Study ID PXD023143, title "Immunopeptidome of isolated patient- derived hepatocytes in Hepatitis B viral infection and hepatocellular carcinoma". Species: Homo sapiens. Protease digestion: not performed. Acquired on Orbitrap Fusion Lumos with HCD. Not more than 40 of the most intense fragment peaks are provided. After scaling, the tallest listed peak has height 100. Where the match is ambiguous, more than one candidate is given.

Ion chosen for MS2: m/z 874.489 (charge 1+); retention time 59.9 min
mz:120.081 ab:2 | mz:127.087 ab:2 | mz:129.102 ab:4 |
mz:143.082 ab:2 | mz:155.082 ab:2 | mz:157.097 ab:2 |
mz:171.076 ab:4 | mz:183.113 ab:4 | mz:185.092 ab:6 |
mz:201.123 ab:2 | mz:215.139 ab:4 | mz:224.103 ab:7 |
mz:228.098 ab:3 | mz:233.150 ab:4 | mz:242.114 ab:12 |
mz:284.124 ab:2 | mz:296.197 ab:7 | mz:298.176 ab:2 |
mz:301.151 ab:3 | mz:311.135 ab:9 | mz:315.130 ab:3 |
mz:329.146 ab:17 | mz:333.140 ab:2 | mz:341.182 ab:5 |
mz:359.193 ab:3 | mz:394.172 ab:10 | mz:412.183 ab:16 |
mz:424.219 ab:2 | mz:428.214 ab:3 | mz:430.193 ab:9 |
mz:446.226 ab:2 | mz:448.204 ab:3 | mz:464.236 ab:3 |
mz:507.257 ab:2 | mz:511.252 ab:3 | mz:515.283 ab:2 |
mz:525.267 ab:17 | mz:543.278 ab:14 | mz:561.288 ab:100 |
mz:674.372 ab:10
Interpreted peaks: 157.097 [int(PS-CO)]; 185.092 [int(PS)]; 201.123 [b2]; 215.139 [y2-H2O]; 224.103 [int(PSG-H2O)]; 233.150 [y2]; 242.114 [int(PSG)]; 298.176 [int(IPS)]; 329.146 [int(PSGS)]; 333.140 [int(SGST)]; 359.193 [y4-H2O]; 430.193 [int(PSGST)]; 446.226 [y5-H2O]; 464.236 [y5]; 543.278 [y6-H2O]; 561.288 [y6]; 674.372 [y7]
Hits:
#1 VTIPSGSTL (99%)
Molecular formula: C38H67N9O14; Theoretical neutral mass: 873.4807 Da; Explained intensity: 65%; Bond coverage: 4 of 8; Neutral mass: 873.482 Da; Order not fixed by the main ion series: V1-T2, S5-S7, T8-L9